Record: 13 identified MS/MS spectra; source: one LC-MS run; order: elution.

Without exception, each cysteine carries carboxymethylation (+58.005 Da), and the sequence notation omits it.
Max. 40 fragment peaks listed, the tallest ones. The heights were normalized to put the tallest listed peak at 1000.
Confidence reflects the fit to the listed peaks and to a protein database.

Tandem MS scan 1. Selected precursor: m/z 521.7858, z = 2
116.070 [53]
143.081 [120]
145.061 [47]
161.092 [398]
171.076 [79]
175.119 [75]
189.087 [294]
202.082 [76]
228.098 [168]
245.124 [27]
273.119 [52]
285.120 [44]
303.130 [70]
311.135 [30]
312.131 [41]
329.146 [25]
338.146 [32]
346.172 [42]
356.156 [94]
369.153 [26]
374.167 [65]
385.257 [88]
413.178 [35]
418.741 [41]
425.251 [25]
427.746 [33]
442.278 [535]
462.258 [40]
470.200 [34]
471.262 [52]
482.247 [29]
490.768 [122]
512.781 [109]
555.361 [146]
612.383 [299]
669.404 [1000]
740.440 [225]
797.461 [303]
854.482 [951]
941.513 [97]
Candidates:
1. TSGGAGGLGPLR 0.99
Mods: none
Molecular formula: C43H75N15O15
Theoretical neutral mass: 1041.5567 Da
Bonds covered: 10 of 11
Measured neutral mass: 1041.557 Da
Peak labels:
- int SG, 145.061
- a2, 161.092
- b2-H2O, 171.076
- y1, 175.119
- b2, 189.087
- int SGG, 202.082
- b3-H2O, 228.098
- int SGGA, 273.119
- b4-H2O, 285.120
- b4, 303.130
- a5, 346.172
- b5-H2O, 356.156
- b5, 374.167
- y3, 385.257
- b6-H2O, 413.178
- y4-NH3, 425.251
- y10^2, 427.746
- y4, 442.278
- y11-H2O^2, 462.258
- b7-H2O, 470.200
- y11^2, 471.262
- prec-H2O^2, 512.781
- y5, 555.361
- y6, 612.383
- y7, 669.404
- y8, 740.440
- y9, 797.461
- y10, 854.482
- y11, 941.513

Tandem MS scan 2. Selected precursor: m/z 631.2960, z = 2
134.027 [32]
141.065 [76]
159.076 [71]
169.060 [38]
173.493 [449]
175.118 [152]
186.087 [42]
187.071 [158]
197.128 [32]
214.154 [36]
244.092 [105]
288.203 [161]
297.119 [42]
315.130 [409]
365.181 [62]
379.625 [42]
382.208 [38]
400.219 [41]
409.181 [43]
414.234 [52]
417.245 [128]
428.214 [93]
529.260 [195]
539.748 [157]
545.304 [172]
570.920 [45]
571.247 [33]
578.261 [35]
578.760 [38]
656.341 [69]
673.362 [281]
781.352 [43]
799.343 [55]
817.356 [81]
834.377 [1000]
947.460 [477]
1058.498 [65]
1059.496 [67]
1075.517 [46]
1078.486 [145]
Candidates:
1. ADQLCQQELR 0.99
Mods: only the fixed ones
Molecular formula: C50H84N16O20S
Theoretical neutral mass: 1260.5768 Da
Bonds covered: 8 of 9
Measured neutral mass: 1260.577 Da
Peak labels:
- a2, 159.076
- b2-H2O, 169.060
- y1, 175.118
- b2, 187.071
- int DQ, 244.092
- y2, 288.203
- b3-H2O, 297.119
- b3, 315.130
- y3-NH3, 400.219
- y6-NH3^2, 409.181
- y3, 417.245
- b4, 428.214
- y8-H2O^2, 529.260
- y4, 545.304
- y5-NH3, 656.341
- y5, 673.362
- y6-NH3, 817.356
- y6, 834.377
- y7, 947.460
- y8-NH3, 1058.498
- y8-NH3 M+1, 1059.496
- y8, 1075.517

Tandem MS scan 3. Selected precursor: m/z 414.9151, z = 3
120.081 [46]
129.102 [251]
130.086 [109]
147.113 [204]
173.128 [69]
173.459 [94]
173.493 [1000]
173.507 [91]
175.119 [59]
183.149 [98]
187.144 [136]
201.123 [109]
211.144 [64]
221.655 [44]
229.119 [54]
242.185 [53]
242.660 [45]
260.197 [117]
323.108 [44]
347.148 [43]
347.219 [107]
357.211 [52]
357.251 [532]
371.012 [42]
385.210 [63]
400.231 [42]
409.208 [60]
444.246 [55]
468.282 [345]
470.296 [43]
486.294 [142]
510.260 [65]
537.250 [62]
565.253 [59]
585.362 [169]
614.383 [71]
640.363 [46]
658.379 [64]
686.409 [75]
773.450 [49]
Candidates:
1. IKDLSTVEPLK 0.99
Mods: none
Molecular formula: C56H99N13O18
Theoretical neutral mass: 1241.7231 Da
Bonds covered: 9 of 10
Measured neutral mass: 1241.723 Da
Peak labels:
- y1-H2O, 129.102
- y1-NH3, 130.086
- y1, 147.113
- int LS-CO, 173.128
- int PL-CO, 183.149
- int LS, 201.123
- int PL, 211.144
- int DL, 229.119
- b2, 242.185
- y2, 260.197
- b3, 357.211
- y3, 357.251
- int KDLS, 444.246
- y4-H2O, 468.282
- b4, 470.296
- y4, 486.294
- y5, 585.362
- b6-H2O, 640.363
- b6, 658.379
- y6, 686.409
- y7, 773.450

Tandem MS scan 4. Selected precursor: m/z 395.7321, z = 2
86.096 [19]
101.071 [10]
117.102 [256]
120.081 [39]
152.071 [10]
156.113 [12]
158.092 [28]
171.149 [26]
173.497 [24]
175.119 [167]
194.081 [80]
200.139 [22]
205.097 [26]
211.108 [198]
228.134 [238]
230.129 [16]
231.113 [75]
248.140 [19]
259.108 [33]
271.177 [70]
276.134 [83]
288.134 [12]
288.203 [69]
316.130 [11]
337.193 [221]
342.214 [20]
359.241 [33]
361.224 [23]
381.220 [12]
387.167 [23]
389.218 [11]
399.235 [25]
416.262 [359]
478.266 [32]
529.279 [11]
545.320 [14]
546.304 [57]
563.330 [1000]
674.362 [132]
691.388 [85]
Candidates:
1. VQFGALR 0.99
Mods: none
Molecular formula: C36H59N11O9
Theoretical neutral mass: 789.4497 Da
Bonds covered: 6 of 6
Measured neutral mass: 789.450 Da
Peak labels:
- immonium L/I, 86.096
- immonium Q, 101.071
- immonium F, 120.081
- y1-NH3, 158.092
- y1, 175.119
- a2, 200.139
- int FG, 205.097
- b2-NH3, 211.108
- b2, 228.134
- int QF-CO, 248.140
- y2-NH3, 271.177
- int QF, 276.134
- y2, 288.203
- y3-NH3, 342.214
- y3, 359.241
- int FGAL, 389.218
- y4-NH3, 399.235
- y4, 416.262
- y5-NH3, 546.304
- y5, 563.330
- y6-NH3, 674.362
- y6, 691.388

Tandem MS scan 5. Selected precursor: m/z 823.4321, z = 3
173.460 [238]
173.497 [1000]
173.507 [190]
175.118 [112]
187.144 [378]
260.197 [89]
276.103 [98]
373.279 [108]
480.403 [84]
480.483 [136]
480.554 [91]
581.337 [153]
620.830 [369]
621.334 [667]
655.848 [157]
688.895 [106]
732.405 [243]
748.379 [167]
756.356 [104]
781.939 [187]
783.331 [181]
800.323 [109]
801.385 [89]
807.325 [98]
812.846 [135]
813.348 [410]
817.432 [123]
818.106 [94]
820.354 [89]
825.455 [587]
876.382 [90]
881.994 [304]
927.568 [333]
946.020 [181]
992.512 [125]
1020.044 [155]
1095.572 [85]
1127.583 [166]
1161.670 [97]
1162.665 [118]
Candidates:
1. TISEM[Oxidation]QLSVSAGSPHPATGTIIVR 0.90
Mods: oxidation on M5
Molecular formula: C105H178N30O36S
Theoretical neutral mass: 2467.2741 Da
Bonds covered: 10 of 23
Measured neutral mass: 2467.274 Da
Peak labels:
- y1, 175.118
- a2, 187.144
- y11^2, 581.337
- y14^2, 688.895
- y15^2, 732.405
- y16^2, 781.939
- b7-H2O, 801.385
- prec-H2O^3, 817.432
- y17^2, 825.455
- y18^2, 881.994
- y9, 927.568
- y19^2, 946.020
- y22^2, 1127.583
- y11, 1161.670
- y11 M+1, 1162.665

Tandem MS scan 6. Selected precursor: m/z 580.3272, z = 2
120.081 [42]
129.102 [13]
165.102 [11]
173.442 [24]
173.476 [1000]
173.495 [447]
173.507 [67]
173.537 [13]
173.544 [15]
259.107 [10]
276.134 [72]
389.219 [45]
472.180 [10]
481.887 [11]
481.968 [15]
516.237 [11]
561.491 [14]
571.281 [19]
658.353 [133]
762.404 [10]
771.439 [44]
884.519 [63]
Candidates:
1. FQLLPEGSLR 0.90
Mods: none
Molecular formula: C53H86N14O15
Theoretical neutral mass: 1158.6397 Da
Bonds covered: 3 of 9
Measured neutral mass: 1158.640 Da
Peak labels:
- immonium F, 120.081
- b2-NH3, 259.107
- b2, 276.134
- b3, 389.219
- y6, 658.353
- y7, 771.439
- y8, 884.519

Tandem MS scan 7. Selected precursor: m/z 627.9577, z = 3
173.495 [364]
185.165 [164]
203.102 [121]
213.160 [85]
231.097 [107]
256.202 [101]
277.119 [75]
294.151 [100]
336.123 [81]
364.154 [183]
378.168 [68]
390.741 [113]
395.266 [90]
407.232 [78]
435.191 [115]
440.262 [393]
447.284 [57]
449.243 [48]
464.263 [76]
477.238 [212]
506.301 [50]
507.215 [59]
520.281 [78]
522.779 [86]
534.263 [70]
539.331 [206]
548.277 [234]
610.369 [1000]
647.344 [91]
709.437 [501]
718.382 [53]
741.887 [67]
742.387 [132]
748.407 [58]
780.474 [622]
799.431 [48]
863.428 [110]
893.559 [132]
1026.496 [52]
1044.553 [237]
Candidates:
1. TEFEFTTYDNQVLM[Oxidation]K 0.90
Mods: oxidation on M14
Molecular formula: C84H124N18O29S
Theoretical neutral mass: 1880.8502 Da
Bonds covered: 9 of 14
Measured neutral mass: 1880.851 Da
Peak labels:
- a2, 203.102
- b2, 231.097
- y2-NH3, 277.119
- y2, 294.151
- b3, 378.168
- y3, 407.232
- y4, 506.301
- b4, 507.215
- y6, 748.407
- y7-CH4SO, 799.431
- y7, 863.428
- y8, 1026.496

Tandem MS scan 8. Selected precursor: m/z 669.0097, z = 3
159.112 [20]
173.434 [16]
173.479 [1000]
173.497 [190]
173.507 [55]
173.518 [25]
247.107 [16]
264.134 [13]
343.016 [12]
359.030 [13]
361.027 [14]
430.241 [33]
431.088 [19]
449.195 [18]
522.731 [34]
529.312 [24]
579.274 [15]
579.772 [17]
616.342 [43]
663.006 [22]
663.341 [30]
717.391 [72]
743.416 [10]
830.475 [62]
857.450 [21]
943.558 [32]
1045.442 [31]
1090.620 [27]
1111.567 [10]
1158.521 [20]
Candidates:
1. QYNDGLSHFIITSVSPAR 0.90
Mods: none
Molecular formula: C89H137N25O28
Theoretical neutral mass: 2004.0065 Da
Bonds covered: 8 of 17
Measured neutral mass: 2004.007 Da
Peak labels:
- a2, 264.134
- y4, 430.241
- b8-H2O^2, 449.195
- b9-H2O^2, 522.731
- y5, 529.312
- b10-H2O^2, 579.274
- b10-H2O^2 M+1, 579.772
- y6, 616.342
- prec-H2O^3, 663.006
- prec-NH3^3, 663.341
- y7, 717.391
- y8, 830.475
- y16^2, 857.450
- y9, 943.558
- b9-NH3, 1045.442
- y10, 1090.620
- b10-NH3, 1158.521

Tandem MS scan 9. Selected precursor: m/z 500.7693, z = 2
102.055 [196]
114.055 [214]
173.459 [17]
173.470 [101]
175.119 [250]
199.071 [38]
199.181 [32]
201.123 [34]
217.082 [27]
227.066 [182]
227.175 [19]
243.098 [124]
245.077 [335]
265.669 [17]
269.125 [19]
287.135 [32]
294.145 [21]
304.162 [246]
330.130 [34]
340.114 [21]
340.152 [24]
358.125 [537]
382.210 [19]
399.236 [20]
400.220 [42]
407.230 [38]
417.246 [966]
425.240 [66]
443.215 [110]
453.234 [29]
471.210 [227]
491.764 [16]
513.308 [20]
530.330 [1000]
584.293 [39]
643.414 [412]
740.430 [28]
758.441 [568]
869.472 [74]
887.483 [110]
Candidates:
1. [Acetyl]-AEDLILER 0.99
Mods: acetylation on the N-terminus
Molecular formula: C43H73N11O16
Theoretical neutral mass: 999.5237 Da
Bonds covered: 7 of 7
Measured neutral mass: 999.524 Da
Peak labels:
- immonium E, 102.055
- b1, 114.055
- y1, 175.119
- int LI-CO, 199.181
- int ED-CO, 217.082
- int ED-H2O, 227.066
- int LI, 227.175
- b2, 243.098
- int ED, 245.077
- y4^2, 265.669
- y2-NH3, 287.135
- y2, 304.162
- a3, 330.130
- b3-H2O, 340.114
- b3, 358.125
- y3-H2O, 399.236
- y3-NH3, 400.220
- y3, 417.246
- a4, 443.215
- b4, 471.210
- prec-H2O^2, 491.764
- y4-NH3, 513.308
- y4, 530.330
- b5, 584.293
- y5, 643.414
- y6-H2O, 740.430
- y6, 758.441
- y7-H2O, 869.472
- y7, 887.483

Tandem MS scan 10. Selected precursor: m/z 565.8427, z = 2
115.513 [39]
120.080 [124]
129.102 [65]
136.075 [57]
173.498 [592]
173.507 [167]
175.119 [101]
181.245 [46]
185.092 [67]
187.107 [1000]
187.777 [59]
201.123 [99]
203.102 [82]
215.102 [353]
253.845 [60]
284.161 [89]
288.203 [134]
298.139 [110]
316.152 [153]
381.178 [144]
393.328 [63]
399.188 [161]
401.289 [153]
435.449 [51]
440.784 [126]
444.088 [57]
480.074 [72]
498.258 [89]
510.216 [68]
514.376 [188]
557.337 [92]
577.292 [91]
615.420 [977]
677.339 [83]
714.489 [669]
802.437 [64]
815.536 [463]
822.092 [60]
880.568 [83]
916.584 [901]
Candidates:
1. DVTTVTLLLR 0.99
Mods: none
Molecular formula: C50H91N13O16
Theoretical neutral mass: 1129.6707 Da
Bonds covered: 8 of 9
Measured neutral mass: 1129.671 Da
Peak labels:
- y1, 175.119
- int TT-H2O, 185.092
- a2, 187.107
- int VT, 201.123
- int TT, 203.102
- b2, 215.102
- y2, 288.203
- b3-H2O, 298.139
- b3, 316.152
- b4-H2O, 399.188
- y3, 401.289
- b5-H2O, 498.258
- y4, 514.376
- y5, 615.420
- y6, 714.489
- y7, 815.536
- y8, 916.584

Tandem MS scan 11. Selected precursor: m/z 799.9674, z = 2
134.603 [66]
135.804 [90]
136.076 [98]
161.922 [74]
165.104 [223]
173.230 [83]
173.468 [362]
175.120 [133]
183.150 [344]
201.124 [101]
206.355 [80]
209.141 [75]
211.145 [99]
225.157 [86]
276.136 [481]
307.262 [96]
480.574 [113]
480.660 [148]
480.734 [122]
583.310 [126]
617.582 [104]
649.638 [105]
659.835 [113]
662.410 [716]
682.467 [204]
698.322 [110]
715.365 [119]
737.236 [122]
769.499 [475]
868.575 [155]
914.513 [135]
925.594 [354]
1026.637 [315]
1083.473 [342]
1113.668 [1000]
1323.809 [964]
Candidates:
1. FQPISTGVSPLALIR 0.99
Mods: none
Molecular formula: C74H123N19O20
Theoretical neutral mass: 1597.9192 Da
Bonds covered: 8 of 14
Measured neutral mass: 1597.920 Da
Peak labels:
- y1, 175.120
- int PI-CO, 183.150
- int IS, 201.124
- int PI, 211.145
- b2, 276.136
- y13^2, 662.410
- y6, 682.467
- y7, 769.499
- y8, 868.575
- y9, 925.594
- y10, 1026.637
- y11, 1113.668
- y13, 1323.809

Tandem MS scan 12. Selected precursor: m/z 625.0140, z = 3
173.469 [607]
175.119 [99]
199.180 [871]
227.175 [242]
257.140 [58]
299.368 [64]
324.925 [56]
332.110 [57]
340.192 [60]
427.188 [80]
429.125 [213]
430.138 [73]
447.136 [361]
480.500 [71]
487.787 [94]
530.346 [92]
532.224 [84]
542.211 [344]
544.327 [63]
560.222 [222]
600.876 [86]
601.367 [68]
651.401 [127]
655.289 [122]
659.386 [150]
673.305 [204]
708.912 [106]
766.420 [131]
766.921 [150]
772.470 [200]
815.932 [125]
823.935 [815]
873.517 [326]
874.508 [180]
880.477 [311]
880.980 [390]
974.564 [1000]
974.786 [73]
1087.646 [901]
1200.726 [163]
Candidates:
1. ILDDDTIITTLENLKR 0.99
Mods: none
Molecular formula: C81H141N21O29
Theoretical neutral mass: 1872.0204 Da
Bonds covered: 13 of 15
Measured neutral mass: 1872.020 Da
Peak labels:
- y1, 175.119
- a2, 199.180
- b2, 227.175
- int DDT, 332.110
- int DDDT, 447.136
- y8^2, 487.787
- y4, 530.346
- y9^2, 544.327
- y10^2, 600.876
- y11^2, 651.401
- b6-H2O, 655.289
- y5, 659.386
- b6, 673.305
- y12^2, 708.912
- y13^2, 766.420
- y13^2 M+1, 766.921
- y6, 772.470
- y14^2, 823.935
- y7, 873.517
- y15^2, 880.477
- y15^2 M+1, 880.980
- y8, 974.564
- y9, 1087.646
- y10, 1200.726

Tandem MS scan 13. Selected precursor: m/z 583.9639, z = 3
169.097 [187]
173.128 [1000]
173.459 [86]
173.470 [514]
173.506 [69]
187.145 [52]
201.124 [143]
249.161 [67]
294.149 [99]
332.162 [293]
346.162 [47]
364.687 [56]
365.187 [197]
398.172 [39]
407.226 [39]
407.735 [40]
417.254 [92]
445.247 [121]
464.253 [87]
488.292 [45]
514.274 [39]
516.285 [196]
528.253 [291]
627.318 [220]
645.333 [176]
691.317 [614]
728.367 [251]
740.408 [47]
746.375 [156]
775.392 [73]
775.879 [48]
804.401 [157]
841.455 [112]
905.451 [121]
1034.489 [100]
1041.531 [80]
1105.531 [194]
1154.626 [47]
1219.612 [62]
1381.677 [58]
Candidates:
1. SIPAYLAETLYYAM[Oxidation]K 0.99
Mods: oxidation on M14
Molecular formula: C82H124N16O24S
Theoretical neutral mass: 1748.8695 Da
Bonds covered: 10 of 14
Measured neutral mass: 1748.870 Da
Peak labels:
- int PA, 169.097
- a2, 173.128
- b2, 201.124
- y2, 294.149
- int PAY, 332.162
- y5^2, 346.162
- y3, 365.187
- int YYA, 398.172
- int IPAY, 445.247
- y4-CH4SO, 464.253
- b5-H2O, 514.274
- int PAYLA, 516.285
- y4, 528.253
- y5-CH4SO, 627.318
- int PAYLAE, 645.333
- y5, 691.317
- y6-CH4SO, 740.408
- y13^2, 775.392
- y6, 804.401
- y7-CH4SO, 841.455
- y7, 905.451
- y8, 1034.489
- y9-CH4SO, 1041.531
- y9, 1105.531
- y11, 1381.677

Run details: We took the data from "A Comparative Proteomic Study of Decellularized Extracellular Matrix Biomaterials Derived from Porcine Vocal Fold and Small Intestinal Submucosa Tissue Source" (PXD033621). Organism(s): Sus scrofa. Enzyme: trypsin. Spectrometer: Orbitrap Fusion.